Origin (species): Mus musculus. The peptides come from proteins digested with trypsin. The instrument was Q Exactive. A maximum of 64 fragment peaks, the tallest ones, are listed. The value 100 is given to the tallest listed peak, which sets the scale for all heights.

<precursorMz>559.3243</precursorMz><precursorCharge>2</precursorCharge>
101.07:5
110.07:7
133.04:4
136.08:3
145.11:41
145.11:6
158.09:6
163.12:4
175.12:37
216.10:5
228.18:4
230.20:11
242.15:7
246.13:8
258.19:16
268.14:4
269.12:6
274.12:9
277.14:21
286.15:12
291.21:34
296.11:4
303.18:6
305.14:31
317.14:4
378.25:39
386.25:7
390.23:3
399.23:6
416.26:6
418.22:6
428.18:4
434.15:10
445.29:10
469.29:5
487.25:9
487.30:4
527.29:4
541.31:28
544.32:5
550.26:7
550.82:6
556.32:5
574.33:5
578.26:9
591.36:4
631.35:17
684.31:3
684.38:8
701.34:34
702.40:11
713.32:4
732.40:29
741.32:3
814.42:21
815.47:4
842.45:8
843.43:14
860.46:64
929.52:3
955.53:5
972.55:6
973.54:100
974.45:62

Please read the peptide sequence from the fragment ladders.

The precursor appears at m/z 559.3243 with charge 2+; its neutral mass is 1116.634 Da.

y series, C-terminal residue first, counted from water plus a proton (19.018):
y1 175.12: +156.10 = R
y2 303.18: +128.06 = Q
y3 416.26: +113.08 = L/I
y4 544.32: +128.06 = Q
y5 631.35: +87.03 = S
y6 732.40: +101.05 = T
y7 860.46: +128.06 = Q
The gap from the last y ion to the whole peptide (MH+) is 257.18, which corresponds to L/I with the terminal +144.10

b ladder, read from the N-terminal end, beginning with a proton (1.007):
b1 258.19: +257.18 = L/I with the terminal +144.10
b2 386.25: +128.06 = Q
b3 487.30: +101.05 = T
b4 574.33: +87.03 = S
b5 702.40: +128.07 = Q
b6 815.47: +113.07 = L/I
From the last b ion up to MH+ less water: 284.16 = possibly Q + R

So the match is [iTRAQ4plex]-LQTSQLQR, and its mass works out to 1116.637 Da. Note that the steps do not separate L from I.

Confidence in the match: 99%
Ion assignments:
mz,ion
860.46,y7
145.11,tag ion
175.12,y1
732.40,y6
631.35,y5
258.19,b1
843.43,y7-NH3
286.15,y2-NH3
230.20,a1
702.40,b5
842.45,y7-H2O
684.38,b5-H2O
386.25,b2
399.23,y3-NH3
550.82,p-NH3^2
303.18,y2
158.09,y1-NH3
416.26,y3
574.33,b4
556.32,b4-H2O
469.29,b3-H2O
101.07,imm(Q)
544.32,y4
487.30,b3
317.14,QTS internal
815.47,b6
527.29,y4-NH3